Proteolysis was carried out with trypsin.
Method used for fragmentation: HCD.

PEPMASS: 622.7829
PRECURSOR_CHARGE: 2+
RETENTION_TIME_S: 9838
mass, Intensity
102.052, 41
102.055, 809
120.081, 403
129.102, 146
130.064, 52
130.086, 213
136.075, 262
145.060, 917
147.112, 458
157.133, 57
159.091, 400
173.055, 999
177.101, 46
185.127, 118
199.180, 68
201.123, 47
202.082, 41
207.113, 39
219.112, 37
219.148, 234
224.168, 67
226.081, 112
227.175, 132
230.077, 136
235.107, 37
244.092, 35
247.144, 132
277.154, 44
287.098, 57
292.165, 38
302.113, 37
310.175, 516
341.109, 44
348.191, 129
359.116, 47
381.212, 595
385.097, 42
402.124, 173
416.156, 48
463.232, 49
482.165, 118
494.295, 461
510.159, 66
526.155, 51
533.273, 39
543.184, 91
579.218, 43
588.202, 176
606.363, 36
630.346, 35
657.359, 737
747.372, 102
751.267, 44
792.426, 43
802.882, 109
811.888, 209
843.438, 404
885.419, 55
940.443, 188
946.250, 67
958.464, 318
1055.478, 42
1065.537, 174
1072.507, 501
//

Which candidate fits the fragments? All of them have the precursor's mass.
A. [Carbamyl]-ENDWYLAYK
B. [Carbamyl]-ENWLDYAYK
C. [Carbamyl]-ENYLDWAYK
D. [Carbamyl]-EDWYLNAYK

Answer: A, [Carbamyl]-ENDWYLAYK. Matches (b and y ions) = 13 for A, 7 for B, 7 for C and 5 for D.

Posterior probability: 0.99
Fragment ions:
ion	m/z
b1	173.06
a1	145.06
immonium E	102.06
y5	657.36
y3	381.21
y2	310.18
y8	1072.51
y4	494.30
y1	147.11
y6	843.44
immonium W	159.09
y7	958.46
immonium Y	136.08
y1-NH3	130.09
b4	588.20
b3	402.12
y1-H2O	129.10
int(ND)	230.08
int(YLA)	348.19
int(LA)	185.13
b2	287.10
int(LA-CO)	157.13
int(WYL)	463.23
int(NDW)	416.16
int(YL)	277.15
b5	751.27
int(NDWY)	579.22
b3-NH3	385.10
y8-NH3	1055.48
int(ND-CO)	202.08
int(AY-CO)	207.11
y2-H2O	292.17
int(DW)	302.11
int(AY)	235.11